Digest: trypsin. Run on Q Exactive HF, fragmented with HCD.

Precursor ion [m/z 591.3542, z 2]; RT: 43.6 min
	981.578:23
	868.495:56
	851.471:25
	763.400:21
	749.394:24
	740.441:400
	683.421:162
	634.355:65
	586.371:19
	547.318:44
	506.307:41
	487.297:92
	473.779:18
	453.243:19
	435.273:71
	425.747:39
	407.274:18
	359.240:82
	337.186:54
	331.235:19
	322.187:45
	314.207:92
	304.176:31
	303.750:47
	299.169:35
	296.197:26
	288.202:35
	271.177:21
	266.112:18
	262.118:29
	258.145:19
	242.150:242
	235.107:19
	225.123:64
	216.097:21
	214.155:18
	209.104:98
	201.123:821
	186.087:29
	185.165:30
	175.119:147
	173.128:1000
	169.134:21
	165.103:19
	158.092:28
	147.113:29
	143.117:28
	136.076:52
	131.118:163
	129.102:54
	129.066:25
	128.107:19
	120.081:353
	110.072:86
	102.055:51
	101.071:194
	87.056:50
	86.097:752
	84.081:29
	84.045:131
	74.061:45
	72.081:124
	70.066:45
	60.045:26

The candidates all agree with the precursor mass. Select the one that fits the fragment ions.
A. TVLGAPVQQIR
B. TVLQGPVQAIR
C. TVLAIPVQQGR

Answer: B
b and y ions that find a matching peak: 7 for A, 11 for B and 5 for C.

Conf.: 99%
Assigned peaks:
- imm. P, 70.07
- imm. V, 72.08
- a(1), 74.06
- imm. Q-17, 84.05
- imm. L/I, 86.10
- imm. Q, 101.07
- y(1)-17, 158.09
- a(2), 173.13
- y(1), 175.12
- internal-QG, 186.09
- b(2), 201.12
- internal-LQ-28, 214.16
- internal-LQ, 242.15
- y(2)-17, 271.18
- y(2), 288.20
- b(3)-18, 296.20
- internal-LQG, 299.17
- b(3), 314.21
- y(3), 359.24
- y(4), 487.30
- y(5), 586.37
- y(6), 683.42
- y(7), 740.44
- y(8)-17, 851.47
- y(8), 868.50
- y(9), 981.58
Probably co-isolated: HALLAQDFNESGTTIR, 3+, precursor 591.64. Ions: b(2) 209.10, b(3) 322.19, b(4) 435.27, b(5) 506.31, y(5) 547.32, y(6) 634.36, b(7) 749.39